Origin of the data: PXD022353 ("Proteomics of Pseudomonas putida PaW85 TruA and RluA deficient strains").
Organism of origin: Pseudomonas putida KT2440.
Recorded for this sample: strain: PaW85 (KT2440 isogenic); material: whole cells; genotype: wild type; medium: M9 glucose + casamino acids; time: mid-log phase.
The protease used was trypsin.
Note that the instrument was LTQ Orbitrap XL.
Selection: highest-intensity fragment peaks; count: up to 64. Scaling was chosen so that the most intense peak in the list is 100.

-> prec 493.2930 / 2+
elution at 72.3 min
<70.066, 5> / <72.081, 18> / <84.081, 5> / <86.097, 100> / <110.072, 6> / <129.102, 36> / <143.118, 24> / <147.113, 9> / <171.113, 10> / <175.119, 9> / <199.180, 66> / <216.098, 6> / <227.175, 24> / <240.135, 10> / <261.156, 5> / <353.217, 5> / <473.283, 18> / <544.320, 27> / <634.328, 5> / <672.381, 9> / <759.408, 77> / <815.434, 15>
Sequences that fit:
1. LLSQAGQLR, near certain
Modified residues: none; Precursor mass error: -0.2 ppm; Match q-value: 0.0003; Taxon: Pseudomonas putida; Order not fixed by the main ion series: G6-L8
Peaks accounted for: 86.097: Imm-L/I, 175.119: y1, 199.180: a2, 216.098: int SQ, 227.175: b2, 473.283: y4, 544.320: y5, 672.381: y6, 759.408: y7